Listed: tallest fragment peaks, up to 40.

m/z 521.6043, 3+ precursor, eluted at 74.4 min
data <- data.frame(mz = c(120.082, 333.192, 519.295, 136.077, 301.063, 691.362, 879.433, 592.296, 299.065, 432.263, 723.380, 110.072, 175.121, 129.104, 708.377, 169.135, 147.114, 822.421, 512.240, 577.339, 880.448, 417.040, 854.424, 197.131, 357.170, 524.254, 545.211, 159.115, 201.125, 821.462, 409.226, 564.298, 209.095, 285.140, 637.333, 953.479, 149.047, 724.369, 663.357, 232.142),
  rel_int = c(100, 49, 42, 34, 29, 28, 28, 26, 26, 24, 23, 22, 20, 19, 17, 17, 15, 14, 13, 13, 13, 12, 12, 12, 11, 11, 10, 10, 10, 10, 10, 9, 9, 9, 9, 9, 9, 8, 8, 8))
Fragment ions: 110.072 = immonium H | 120.082 = immonium F | 169.135 = int. PV-CO | 175.121 = y1 | 197.131 = int. PV | 201.125 = int. VT | 209.095 = b2-H2O | 232.142 = y2 | 333.192 = y3 | 432.263 = y4 | 519.295 = y5 | 592.296 = b5-H2O | 691.362 = b6-H2O | 708.377 = y13-H2O²⁺ | 723.380 = y7 | 854.424 = y8 | 879.433 = b8-H2O | 953.479 = y9
Proposed peptide: EPVFHVMGFSVTGR (0.99)
Formula: C71H107N19O19S
Calculated monoisotopic mass: 1561.7711 Da
Share of listed intensity explained: 60%
Measured neutral mass: 1561.791 Da
Peptide ends: one end was not made by the enzyme
Stretches of unproven order: E1-H5, G8-F9

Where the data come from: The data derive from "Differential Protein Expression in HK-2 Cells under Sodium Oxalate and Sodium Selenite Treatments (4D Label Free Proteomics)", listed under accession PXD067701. Sample from Homo sapiens. The sample: strain: HK-2; material: cells. The proteins were cleaved with trypsin. The mass spectrometer used was Q Exactive, with HCD as the fragmentation method.